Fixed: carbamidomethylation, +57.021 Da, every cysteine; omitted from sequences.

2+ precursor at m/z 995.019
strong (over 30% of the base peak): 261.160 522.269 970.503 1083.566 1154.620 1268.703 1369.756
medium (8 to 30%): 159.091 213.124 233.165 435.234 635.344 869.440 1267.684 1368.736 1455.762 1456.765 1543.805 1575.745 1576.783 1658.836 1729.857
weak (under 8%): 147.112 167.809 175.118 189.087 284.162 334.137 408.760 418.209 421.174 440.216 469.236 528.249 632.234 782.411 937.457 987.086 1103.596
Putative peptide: LFADSSTIALTSFISPYR
Conf.: secure
Modifications: none
Molecular formula: C92H141N21O28
Monoisotopic mass: 1988.0255 Da
Intensity explained: 63%
Bond coverage: 13 of 17
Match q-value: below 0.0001
Source protein: Adenylyl-sulfate kinase (SMACR_08456, A0A8S8ZC33)
Position in protein: 91-108
Protein's organism: Sordaria macrospora
Neutral mass: 1988.023 Da
Labelled peaks: 1154.620 [y10+] | 970.503 [y8+] | 1083.566 [y9+] | 522.269 [y4+] | 261.160 [b2+] | 869.440 [y7+] | 233.165 [a2+] | 1267.684 [y11+] | 435.234 [y3+] | 1368.736 [y12+] | 1455.762 [y13+] | 635.344 [y5+] | 175.118 [y1+] | 782.411 [y6+] | 334.137 [internal FAD] | 418.209 [y3-NH3+] | 189.087 [internal ST]

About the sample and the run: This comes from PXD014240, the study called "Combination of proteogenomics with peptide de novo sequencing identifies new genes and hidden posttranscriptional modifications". Sample source (organism): Sordaria macrospora. Conditions of this sample: strain: R19027 (wild type); genotype: wild type; genome: PRJNA391581; material: mycelium; time: 7 days; medium: BMM liquid medium; method: trypsin digestion, pH 8. The proteins underwent trypsin digestion.